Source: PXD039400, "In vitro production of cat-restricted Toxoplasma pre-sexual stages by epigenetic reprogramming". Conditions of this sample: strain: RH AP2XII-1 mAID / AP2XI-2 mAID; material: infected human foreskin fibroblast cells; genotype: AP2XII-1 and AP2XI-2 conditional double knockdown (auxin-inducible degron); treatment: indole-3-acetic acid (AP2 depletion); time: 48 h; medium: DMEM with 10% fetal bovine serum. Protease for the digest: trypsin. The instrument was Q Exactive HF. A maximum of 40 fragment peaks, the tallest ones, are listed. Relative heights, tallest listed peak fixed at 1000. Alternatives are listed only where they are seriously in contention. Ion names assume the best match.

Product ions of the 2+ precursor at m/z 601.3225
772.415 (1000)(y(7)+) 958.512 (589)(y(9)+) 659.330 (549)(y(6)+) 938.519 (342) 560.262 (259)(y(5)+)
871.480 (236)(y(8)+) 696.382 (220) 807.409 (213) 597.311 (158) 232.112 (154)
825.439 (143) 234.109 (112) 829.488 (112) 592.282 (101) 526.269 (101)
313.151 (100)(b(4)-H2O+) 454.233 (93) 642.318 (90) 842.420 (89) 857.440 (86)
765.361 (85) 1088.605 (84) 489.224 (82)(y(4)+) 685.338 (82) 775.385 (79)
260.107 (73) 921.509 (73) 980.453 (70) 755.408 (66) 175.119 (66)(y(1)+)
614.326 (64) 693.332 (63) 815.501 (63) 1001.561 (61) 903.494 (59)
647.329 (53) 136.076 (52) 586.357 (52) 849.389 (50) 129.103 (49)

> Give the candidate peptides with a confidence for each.
SGVSVIVAC(cam)PGR (prob. 0.99)

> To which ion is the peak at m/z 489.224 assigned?
The ion y(4)+ accounts for m/z 489.224: the last 4 residues (CPGR), charge 1+.

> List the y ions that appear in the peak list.
y1, y4, y5, y6, y7, y8 and y9.